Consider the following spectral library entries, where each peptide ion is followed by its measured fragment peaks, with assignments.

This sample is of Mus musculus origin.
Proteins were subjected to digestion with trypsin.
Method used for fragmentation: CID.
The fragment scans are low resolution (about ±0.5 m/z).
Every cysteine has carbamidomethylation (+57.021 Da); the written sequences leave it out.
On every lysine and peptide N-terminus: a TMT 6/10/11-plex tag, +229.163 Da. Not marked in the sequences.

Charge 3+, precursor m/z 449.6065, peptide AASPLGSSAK
294.3 11
308.2 5
311.2 11 = y4++
314.4 9
349.8 3
358.8 11
363.9 23 = b6++
376.3 61 = y1
377.3 7 = y1 13C
394.3 38
396.6 18 = y6++
397.4 5
398.3 6
407.5 22 = b7++
409.3 7
423.0 12
423.8 7
428.4 42
429.8 13
432.7 6
433.5 5
436.8 8
437.7 100
440.4 15
441.9 36 = b8-H2O++
443.6 51 = p-H2O+++
447.2 13 = y2
468.2 7
477.3 70 = b9-H2O++
486.3 50 = b9++
489.3 5
530.2 5
534.3 8 = y3
560.4 8
594.6 5
596.3 3
604.3 4 = y4-NH3
621.4 9 = y4
631.4 4
726.3 6 = b6
Chance of being right: 0.99

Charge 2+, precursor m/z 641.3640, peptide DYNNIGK
230.2 9
273.2 3
345.1 19 = b1
376.2 7 = y1
433.2 32 = y2
480.1 4 = a2
508.3 12 = b2
528.2 6 = y3-H2O
546.2 11 = y3
562.5 3
606.1 4
608.8 21
614.6 4
615.6 3
618.8 7
620.0 6
622.0 9 = b3
623.9 6
626.2 4
632.7 100
635.4 5
660.2 10 = y4
736.1 15 = b4
737.1 4 = b4 13C
774.3 16 = y5
821.2 7 = a5
849.2 23 = b5
906.2 7 = b6
924.2 5
937.3 21 = y6
938.2 4 = y6 13C
1052.4 11
1106.3 3
1107.3 4
1109.2 4
1123.4 12
1124.4 25
1125.4 13
1126.4 15
1127.5 21
Chance of being right: 0.99

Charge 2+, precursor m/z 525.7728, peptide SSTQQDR
158.0 4 = y1-NH3
175.2 28 = y1
230.2 7
273.1 4 = y2-NH3
308.3 3
317.1 7 = b1
341.3 2
384.1 4
401.2 3 = y3-NH3
404.2 4 = b2
412.3 2
422.2 2
473.5 4
477.2 2 = a3
482.3 2
487.2 2 = b3-H2O
494.7 4
495.6 3
502.9 2
503.8 15
505.1 15 = b3
508.0 14
510.8 7
516.8 56 = p-H2O++
546.1 2 = y4
615.2 3
633.3 20 = b4
634.3 2 = b4 13C
647.3 3 = y5
734.3 9 = y6
761.4 14 = b5
821.2 11
858.3 4
859.2 2
876.5 100 = b6
892.2 8
893.3 18
894.2 13
895.2 15
896.3 13
Chance of being right: 0.99

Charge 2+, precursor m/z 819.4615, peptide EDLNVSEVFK
359.1 17 = b1
376.2 33 = y1
474.1 67 = b2
523.2 51 = y2
587.1 14 = b3
610.2 46
611.0 11
622.2 30 = y3
652.2 73
701.1 40 = b4
709.4 24
718.6 15
751.2 10 = y4
756.4 11
769.2 18
772.2 12 = a5
792.8 11
797.9 14
800.1 33 = b5
801.4 31
810.4 100 = p-H2O++
822.3 14
838.2 47 = y5
839.3 11 = y5 13C
929.2 19
937.2 11 = y6
1016.3 36 = b7
1028.1 34
1051.4 21 = y7
1097.3 12 = b8-H2O
1115.4 36 = b8
1154.4 43
1164.3 48 = y8
1165.3 20 = y8 13C
1262.6 27 = b9 or y9-NH3
1279.4 17 = y9
1280.3 15 = y9 13C
1480.5 28
1481.4 19
1483.4 19
Chance of being right: 0.99